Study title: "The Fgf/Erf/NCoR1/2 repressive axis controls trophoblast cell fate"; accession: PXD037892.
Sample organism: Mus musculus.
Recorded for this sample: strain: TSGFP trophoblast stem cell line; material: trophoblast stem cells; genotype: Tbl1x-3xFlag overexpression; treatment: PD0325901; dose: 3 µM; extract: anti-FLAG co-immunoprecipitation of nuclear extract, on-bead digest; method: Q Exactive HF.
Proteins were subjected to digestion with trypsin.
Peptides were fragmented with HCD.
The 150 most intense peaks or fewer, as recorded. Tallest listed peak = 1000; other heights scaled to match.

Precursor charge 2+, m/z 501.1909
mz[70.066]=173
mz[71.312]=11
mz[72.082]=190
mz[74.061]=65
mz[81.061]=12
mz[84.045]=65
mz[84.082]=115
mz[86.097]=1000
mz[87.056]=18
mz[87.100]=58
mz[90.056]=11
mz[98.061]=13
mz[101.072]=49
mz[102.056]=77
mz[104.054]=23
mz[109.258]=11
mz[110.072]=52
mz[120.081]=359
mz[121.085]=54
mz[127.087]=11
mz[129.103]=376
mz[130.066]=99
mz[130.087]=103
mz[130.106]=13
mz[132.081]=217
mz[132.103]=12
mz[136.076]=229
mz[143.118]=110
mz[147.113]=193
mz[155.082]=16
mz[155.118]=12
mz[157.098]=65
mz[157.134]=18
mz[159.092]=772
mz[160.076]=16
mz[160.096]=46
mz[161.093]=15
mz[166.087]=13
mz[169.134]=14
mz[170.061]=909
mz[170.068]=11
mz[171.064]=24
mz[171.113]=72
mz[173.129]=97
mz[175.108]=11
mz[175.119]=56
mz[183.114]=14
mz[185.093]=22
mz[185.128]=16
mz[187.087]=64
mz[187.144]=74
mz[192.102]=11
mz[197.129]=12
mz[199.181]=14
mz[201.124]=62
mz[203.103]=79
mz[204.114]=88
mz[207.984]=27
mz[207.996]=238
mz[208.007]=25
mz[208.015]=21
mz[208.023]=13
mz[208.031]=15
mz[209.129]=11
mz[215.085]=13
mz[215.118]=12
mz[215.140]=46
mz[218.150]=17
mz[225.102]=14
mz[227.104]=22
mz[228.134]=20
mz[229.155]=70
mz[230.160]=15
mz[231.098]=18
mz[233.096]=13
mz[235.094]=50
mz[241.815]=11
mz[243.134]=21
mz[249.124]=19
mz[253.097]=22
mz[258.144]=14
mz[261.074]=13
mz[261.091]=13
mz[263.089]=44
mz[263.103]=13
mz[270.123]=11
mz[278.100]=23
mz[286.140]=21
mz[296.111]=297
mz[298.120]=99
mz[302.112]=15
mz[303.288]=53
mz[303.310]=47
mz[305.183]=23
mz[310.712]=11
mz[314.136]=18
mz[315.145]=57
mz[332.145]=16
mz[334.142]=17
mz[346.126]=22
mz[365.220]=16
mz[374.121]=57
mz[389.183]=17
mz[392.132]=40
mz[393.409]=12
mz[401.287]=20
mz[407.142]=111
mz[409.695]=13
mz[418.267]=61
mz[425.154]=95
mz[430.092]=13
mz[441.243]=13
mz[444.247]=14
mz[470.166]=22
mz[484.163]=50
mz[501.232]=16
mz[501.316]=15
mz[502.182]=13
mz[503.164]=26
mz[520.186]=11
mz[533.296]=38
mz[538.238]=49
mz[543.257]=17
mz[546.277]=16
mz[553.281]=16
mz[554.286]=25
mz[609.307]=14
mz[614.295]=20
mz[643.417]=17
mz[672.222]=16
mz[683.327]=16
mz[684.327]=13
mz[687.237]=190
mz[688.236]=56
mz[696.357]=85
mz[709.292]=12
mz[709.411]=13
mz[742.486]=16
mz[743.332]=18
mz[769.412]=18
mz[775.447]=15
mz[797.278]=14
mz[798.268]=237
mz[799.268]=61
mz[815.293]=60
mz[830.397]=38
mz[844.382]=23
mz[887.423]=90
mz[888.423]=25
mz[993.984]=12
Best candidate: WQC[Methylthio]IEC[Methylthio]K - 99%
Chemical formula: C41H64N10O11S4
Monoisotopic mass: 1000.3639 Da
Matched intensity: 44%
Observed mass: 1000.367 Da
Order taken from the database: none
Fragment ions:
  86.097 L/I immonium
  159.092 W immonium
  129.103 y1-H2O
  296.111 y2
  798.268 y6-NH3
  147.113 y1
  687.237 y5
  84.082 K-NH3 immonium
  407.142 y3-H2O
  130.087 y1-NH3
  298.120 b2-NH3
  425.154 y3
  102.056 E immonium
  84.045 E-H2O immonium
  799.268 y6-NH3 iso1
  815.293 y6
  87.100 L/I immonium iso1
  374.121 int(C[Methylthio]IE-H2O)
  315.145 b2
  688.236 y5 iso1
  538.238 y4
  101.072 Q immonium
  160.096 W immonium iso1
  392.132 int(C[Methylthio]IE)
  278.100 y2-H2O
  797.278 y6-H2O
  130.106 y1-H2O iso1
Probable second peptide in the scan: TTEMETIYDLGTK (3+, m/z 501.24): b2 203.103, y3 305.183, b3 332.145, y4 418.267, y5 533.296, y6 696.357